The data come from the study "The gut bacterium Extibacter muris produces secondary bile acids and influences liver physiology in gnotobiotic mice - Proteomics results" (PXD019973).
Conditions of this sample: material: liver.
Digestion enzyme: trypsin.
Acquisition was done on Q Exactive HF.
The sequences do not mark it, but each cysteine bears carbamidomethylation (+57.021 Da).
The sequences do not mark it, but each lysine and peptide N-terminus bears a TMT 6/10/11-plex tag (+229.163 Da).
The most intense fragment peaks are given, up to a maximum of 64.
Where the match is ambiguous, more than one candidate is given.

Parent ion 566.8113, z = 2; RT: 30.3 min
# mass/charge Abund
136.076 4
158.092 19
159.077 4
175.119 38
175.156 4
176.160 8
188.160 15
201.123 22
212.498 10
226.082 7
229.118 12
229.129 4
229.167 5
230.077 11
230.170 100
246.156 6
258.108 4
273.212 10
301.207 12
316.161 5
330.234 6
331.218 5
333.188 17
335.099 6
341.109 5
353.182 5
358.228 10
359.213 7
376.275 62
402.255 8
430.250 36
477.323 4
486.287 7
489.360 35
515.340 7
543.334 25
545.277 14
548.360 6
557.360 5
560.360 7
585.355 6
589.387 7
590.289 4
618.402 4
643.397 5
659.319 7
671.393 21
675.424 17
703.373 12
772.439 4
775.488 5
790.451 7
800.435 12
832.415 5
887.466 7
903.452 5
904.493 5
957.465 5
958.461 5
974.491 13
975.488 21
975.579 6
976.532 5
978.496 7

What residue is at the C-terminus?
The residue is arginine (R).

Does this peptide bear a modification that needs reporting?
Nope.

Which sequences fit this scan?
AELQESAR (confidence 0.99)

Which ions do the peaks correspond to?
y1-NH3 = 158.092 | y1 = 175.119 | y2-NH3 = 229.129 | cleaved tag = 230.170 | y2 = 246.156 | a1 = 273.212 | b1 = 301.207 | y3-NH3 = 316.161 | y3 = 333.188 | a2 = 402.255 | b2 = 430.250 | a3 = 515.340 | b3 = 543.334 | y5 = 590.289 | a4 = 643.397 | b4 = 671.393 | y6 = 703.373 | a5 = 772.439 | b5 = 800.435 | y7 = 832.415 | b6 = 887.466

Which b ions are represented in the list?
b1, b2, b3, b4, b5 and b6.

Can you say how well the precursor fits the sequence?
The expected m/z is 566.8116, making the error -0.6 ppm.